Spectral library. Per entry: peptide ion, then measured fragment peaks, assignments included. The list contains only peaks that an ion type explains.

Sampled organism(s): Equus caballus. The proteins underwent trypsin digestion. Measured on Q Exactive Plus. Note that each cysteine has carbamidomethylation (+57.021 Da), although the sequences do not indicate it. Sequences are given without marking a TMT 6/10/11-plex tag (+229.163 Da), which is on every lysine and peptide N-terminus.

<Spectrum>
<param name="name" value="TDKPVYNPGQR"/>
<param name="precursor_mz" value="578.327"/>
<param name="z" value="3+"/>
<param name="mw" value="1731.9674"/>
<mzs>101.071 112.087 136.076 158.092 175.119 230.170 331.217 440.225 446.243 457.250 500.313 572.331 572.656 581.846 638.867 644.369 734.360 930.480</mzs>
<intensities>66 58 106 52 292 999 52 83 243 102 77 64 51 63 159 139 35 108</intensities>
<ann>"immonium Q" "immonium R-NH3" "immonium Y" "y1-NH3" "y1" "intact tag" "b1" "y4-NH3" "b2" "y4" "b5^2" "prec-H2O^3" "prec-NH3^3" "b6^2" "b7^2" "y9^2" "y6" "y8"</ann>
</Spectrum>
Chance of being right: 0.90

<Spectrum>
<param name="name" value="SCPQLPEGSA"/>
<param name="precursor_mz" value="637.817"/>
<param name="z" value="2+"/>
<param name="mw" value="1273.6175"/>
<mzs>101.071 102.055 133.043 159.076 177.087 216.097 230.170 234.108 284.124 317.202 345.141 371.155 386.149 442.193 449.237 459.221 460.203 477.232 574.279 674.348 701.348 702.343 787.432 815.426 1041.530</mzs>
<intensities>57 82 96 42 144 113 642 51 310 138 31 138 30 122 152 43 378 811 87 375 64 999 347 486 42</intensities>
<ann>"immonium Q" "immonium E" "immonium C(cam)" "y2-H2O" "y2" "y3-H2O" "intact tag" "y3" "int(PEG)" "b1" "y4-H2O" "int(PEGS)" "int(CPQ)" "y5-H2O" "a2" "b2-H2O" "y5" "b2" "b3" "a4" "y7" "b4" "a5" "b5" "b7"</ann>
</Spectrum>
Chance of being right: 0.99